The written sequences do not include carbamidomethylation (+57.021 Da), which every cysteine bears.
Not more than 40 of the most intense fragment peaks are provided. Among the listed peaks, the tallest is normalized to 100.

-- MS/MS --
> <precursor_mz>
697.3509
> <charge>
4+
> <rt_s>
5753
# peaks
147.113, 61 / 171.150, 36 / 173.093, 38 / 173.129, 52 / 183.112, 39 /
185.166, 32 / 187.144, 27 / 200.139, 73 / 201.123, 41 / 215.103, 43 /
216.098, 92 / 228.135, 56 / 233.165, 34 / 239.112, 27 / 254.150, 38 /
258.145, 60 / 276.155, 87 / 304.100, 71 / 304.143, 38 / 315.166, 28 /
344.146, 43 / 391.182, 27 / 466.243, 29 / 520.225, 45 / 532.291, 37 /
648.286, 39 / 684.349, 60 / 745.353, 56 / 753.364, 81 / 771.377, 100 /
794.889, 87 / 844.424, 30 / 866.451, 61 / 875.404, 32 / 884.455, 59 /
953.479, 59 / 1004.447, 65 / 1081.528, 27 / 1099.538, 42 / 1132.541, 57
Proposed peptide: NLTHFASLSQVVDELKENLQEDEK (confident, 99%)
PTMs: none; Molecular formula: C120H192N32O44; Monoisotopic mass: 2785.3770 Da; Precursor error: -0.9 ppm; Matched intensity: 83%; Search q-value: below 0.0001
Peaks accounted for:
y1: 147.113
int(SL-CO): 173.129
int(SL-H2O): 183.112
a2: 200.139
int(SL): 201.123
int(VD): 215.103
int(SQ): 216.098
b2: 228.135
int(TH): 239.112
y2-H2O: 258.145
y2: 276.155
int(SQV): 315.166
int(VDE): 344.146
y3: 391.182
b4: 466.243
y4: 520.225
y5: 648.286
b6: 684.349
y12++: 745.353
b7-H2O: 753.364
b7: 771.377
y13++: 794.889
y14++: 844.424
b8-H2O: 866.451
y7: 875.404
b8: 884.455
b9-H2O: 953.479
y8: 1004.447
b10-H2O: 1081.528
b10: 1099.538
y9: 1132.541

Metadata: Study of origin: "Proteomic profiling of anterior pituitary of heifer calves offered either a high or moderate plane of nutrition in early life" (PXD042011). Sample from Bos taurus. Sample details: material: anterior pituitary; time: 21 weeks of age. The proteins were cleaved with trypsin. For these measurements the instrument was Q Exactive HF and fragmentation was done by HCD.